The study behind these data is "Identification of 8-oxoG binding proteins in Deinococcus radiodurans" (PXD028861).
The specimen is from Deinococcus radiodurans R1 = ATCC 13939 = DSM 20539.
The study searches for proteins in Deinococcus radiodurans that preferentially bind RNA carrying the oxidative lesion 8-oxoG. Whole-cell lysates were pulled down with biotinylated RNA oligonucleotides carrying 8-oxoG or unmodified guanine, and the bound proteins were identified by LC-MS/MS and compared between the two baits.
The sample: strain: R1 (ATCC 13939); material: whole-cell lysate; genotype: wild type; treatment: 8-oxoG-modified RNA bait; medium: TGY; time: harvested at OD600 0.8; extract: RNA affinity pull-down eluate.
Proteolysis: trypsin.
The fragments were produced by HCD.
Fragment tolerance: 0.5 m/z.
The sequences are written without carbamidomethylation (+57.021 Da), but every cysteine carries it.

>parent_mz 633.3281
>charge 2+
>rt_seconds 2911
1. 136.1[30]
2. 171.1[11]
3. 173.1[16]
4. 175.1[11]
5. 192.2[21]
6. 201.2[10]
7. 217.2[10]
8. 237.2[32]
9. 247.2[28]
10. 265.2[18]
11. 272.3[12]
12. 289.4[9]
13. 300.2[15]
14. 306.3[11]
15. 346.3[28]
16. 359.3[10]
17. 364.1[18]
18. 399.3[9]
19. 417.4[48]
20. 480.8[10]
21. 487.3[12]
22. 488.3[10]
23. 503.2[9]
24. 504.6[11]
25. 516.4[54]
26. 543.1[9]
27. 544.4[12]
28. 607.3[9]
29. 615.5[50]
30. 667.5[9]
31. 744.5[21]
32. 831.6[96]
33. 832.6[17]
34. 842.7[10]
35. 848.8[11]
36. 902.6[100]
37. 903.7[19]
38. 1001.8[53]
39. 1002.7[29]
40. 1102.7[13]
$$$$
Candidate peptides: {"YTVASEVVGANR": "99%"}
Formula: C54H88N16O19; Error: +0.4 ppm; Matched intensity: 72%; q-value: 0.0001; Precursor neutral mass: 1264.642 Da; Residues the ladder does not order: G9-A10
What each peak is:
- 902.6: y9
- 831.6: y8
- 516.4: y5
- 1001.8: y10
- 615.5: y6
- 417.4: y4
- 237.2: a2
- 1002.7: y10 iso1
- 247.2: b2-H2O
- 346.3: b3-H2O
- 744.5: y7
- 903.7: y9 iso1
- 364.1: b3
- 265.2: b2
- 832.6: y8 iso1
- 1102.7: y11
- 175.1: y1
- 289.4: y2
- 399.3: y4-H2O